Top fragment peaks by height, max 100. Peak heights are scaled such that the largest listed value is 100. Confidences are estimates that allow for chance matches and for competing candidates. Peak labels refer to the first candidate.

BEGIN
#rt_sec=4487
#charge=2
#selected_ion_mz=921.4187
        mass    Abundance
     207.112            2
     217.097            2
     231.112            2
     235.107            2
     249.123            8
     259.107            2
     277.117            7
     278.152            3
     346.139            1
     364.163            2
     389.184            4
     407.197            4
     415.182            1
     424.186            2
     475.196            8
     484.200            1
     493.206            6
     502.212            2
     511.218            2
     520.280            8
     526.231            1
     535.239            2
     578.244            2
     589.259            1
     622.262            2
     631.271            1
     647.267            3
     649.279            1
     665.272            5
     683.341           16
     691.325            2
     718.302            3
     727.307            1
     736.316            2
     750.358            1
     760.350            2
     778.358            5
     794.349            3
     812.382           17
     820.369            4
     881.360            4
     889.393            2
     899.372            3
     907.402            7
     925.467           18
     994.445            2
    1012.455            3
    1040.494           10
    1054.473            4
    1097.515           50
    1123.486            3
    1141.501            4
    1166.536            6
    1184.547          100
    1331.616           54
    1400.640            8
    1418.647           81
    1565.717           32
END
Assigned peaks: 278.152 is y2 +MK; 407.197 is y3 +E; 520.280 is y4 +L; 683.341 is y5 +Y; 812.382 is y6 +E; 925.467 is y7 +I; 1040.494 is y8 +D; 1097.515 is y9 +G; 1184.547 is y10 +S; 1331.616 is y11 +F; 1418.647 is y12 +S; 1565.717 is y13 +F; 277.117 is b2 +EF; 424.186 is b3 +F; 511.218 is b4 +S; 389.184 is y3-H2O; 1166.536 is y10-H2O; 1400.640 is y12-H2O; 259.107 is b2-H2O; 493.206 is b4-H2O; 727.307 is b6-H2O; 249.123 is a2; 207.112 is int(FS-CO); 217.097 is int(FS-H2O); 235.107 is int(FS); 415.182 is int(GDIE); 535.239 is int(EYLE)
Peptide: EFFSFSGDIEYLEMK
Assignment confidence: almost certain, 99%
Modifications: none
Chemical formula: C86H120N16O27S
Monoisotopic mass: 1840.8230 Da
Precursor mass error: -0.1 ppm
Intensity explained: 84%
Cleavages seen: 12 of 14
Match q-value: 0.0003

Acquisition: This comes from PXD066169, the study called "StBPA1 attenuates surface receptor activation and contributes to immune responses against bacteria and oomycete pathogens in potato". Derived from Solanum tuberosum. The sample: material: recombinant protein (GST-StBPA) in vitro kinase reaction; treatment: MBP-StBAK1 kinase domain. Proteolysis was carried out with trypsin. Instrument used: Q Exactive.